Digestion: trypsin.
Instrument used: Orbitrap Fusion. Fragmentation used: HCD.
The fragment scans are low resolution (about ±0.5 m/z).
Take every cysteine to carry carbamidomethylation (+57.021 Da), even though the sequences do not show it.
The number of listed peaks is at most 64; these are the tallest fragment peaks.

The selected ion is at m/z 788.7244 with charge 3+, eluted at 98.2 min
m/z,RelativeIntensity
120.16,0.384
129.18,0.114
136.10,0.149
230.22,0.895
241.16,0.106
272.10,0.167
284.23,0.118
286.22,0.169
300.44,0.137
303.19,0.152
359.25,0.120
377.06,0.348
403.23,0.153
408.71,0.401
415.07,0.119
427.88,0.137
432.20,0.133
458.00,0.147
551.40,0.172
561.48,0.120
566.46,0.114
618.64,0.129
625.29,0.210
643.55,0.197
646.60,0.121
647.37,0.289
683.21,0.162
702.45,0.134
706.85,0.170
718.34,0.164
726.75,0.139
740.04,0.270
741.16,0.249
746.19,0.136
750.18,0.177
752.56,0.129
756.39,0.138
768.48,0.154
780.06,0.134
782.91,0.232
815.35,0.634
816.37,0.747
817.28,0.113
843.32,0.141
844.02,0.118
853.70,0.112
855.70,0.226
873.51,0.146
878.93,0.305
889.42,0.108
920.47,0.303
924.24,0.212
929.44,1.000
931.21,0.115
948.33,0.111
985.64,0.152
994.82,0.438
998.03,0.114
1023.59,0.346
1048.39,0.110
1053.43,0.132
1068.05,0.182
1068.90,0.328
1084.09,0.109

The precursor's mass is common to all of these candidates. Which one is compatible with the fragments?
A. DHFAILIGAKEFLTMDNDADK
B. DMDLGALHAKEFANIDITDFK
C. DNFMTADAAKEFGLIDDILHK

C. Totals of matched b and y ions: 1 for A, 4 for B and 14 for C.

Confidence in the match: secure
Identified fragments: [(120.16, "imm(F)"), (230.22, "b2"), (284.23, "y2"), (377.06, "b3"), (625.29, "y5"), (750.18, "y13++"), (756.39, "b14++"), (782.91, "parent-H2O+++"), (843.32, "y15++"), (878.93, "y16++"), (929.44, "y17++"), (994.82, "y18++"), (1023.59, "y9"), (1068.05, "y19++")]